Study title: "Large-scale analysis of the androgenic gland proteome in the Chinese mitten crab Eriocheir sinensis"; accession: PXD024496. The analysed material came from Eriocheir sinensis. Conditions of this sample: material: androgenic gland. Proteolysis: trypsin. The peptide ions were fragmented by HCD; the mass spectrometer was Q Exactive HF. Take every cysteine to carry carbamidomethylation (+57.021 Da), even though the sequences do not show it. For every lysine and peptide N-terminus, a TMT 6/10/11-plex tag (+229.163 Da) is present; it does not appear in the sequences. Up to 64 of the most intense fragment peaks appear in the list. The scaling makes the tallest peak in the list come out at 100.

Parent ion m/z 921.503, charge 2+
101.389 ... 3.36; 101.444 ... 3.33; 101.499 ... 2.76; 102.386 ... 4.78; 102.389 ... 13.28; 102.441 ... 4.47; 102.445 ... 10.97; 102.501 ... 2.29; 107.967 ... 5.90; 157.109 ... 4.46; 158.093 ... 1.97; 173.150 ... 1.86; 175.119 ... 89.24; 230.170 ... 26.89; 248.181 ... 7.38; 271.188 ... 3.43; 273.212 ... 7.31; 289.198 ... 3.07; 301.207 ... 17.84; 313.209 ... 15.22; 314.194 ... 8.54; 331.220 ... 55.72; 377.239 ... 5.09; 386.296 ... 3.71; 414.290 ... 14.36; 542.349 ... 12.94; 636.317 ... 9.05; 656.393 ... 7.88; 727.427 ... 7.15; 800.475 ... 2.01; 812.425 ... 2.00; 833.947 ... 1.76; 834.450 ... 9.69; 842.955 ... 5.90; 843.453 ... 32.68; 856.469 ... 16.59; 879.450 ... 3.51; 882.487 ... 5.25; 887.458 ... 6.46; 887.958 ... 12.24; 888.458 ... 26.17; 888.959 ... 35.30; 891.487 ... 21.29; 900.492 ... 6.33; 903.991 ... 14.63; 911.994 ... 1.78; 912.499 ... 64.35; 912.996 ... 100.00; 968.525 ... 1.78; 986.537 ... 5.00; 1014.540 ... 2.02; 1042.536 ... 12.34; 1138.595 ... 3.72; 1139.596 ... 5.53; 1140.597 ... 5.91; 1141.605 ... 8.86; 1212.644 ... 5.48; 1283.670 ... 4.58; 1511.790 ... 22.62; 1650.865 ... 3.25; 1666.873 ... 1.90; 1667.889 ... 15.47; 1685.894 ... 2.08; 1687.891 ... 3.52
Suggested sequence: ALQNAEGEVAALN(deam)RR
How sure: firm
Alternative assignments: none
PTMs: deamidation on N13 | Elemental formula: C74[13C]4H133N24[15N]O26 | Intensity explained: 66% | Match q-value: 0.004 | Protein match: Tropomyosin (A4URH3) | Position in protein: 77-91 | Precursor neutral mass: 1840.991 Da
Fragment assignments:
ion	m/z
y1-H2O	157.109
y1-NH3	158.093
y1	175.119
tag ion	230.170
a1	273.212
b1	301.207
y2-H2O	313.209
y2-NH3	314.194
y2	331.220
a2	386.296
b2	414.290
b3	542.349
b4	656.393
b5	727.427
y7	800.475
b14^2+	834.450
b6	856.469
prec-H2O^2+	912.499
prec-NH3^2+	912.996
y9-H2O	968.525
y9	986.537
a8	1014.540
b8	1042.536
b9	1141.605
b10	1212.644
b11	1283.670
b13	1511.790
b14-NH3	1650.865
b14	1667.889